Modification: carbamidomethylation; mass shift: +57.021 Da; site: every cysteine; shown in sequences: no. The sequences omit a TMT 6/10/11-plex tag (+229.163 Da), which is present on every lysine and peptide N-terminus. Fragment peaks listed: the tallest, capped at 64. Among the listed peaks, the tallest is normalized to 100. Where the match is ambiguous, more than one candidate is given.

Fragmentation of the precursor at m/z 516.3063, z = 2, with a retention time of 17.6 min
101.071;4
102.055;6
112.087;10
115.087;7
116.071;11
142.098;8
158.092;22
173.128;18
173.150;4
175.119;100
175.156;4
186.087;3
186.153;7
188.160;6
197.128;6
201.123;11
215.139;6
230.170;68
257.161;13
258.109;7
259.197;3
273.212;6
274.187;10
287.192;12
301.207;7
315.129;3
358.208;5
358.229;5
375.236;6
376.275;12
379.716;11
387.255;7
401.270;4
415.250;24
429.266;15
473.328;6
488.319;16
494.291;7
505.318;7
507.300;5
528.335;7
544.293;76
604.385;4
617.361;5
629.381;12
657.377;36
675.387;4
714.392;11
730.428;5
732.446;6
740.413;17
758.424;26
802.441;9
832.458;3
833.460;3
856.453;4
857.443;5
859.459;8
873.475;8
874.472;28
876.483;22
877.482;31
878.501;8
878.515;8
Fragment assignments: y1 +R = 175.119, y2 +V = 274.187, y3 +T = 375.236, y4 +I = 488.319, y5 +E = 617.361, b1 +G = 287.192, b2 +Q = 415.250, b3 +E = 544.293, b4 +I = 657.377, b5 +T = 758.424, y1-NH3 = 158.092, y2-NH3 = 257.161, y3-NH3 = 358.208, b5-H2O = 740.413, a1 = 259.197, a2 = 387.255, a4 = 629.381, a5 = 730.428, prec-H2O^2 = 507.300, int. TV-CO = 173.128, int. IT-H2O = 197.128, int. TV = 201.123, int. IT = 215.139, int. QE = 258.109, immonium Q = 101.071, immonium E = 102.055, immonium R-NH3 = 112.087, cleaved tag = 230.170
What it could be:
- GQEITVR (confidence 99%)
Chemical formula: C41[13C]4H79N12[15N]O14
Monoisotopic mass: 1030.5974 Da
Bond coverage: 6 of 6
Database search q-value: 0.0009
Protein match: Collagen alpha-1(XII) chain (COL12A1, Q99715)
Location: 2245-2251

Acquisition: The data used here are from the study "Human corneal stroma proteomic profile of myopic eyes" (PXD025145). Sample from Homo sapiens. Conditions of this sample: run type: fraction series; material: corneal stroma tissue (surgical lenticule); clinical group: myopia; tmt channels: low myopia (3 pools) and high myopia (3 pools); fraction: fraction 5. The protease used was trypsin. The instrument in this experiment was Q Exactive; ions were fragmented by HCD.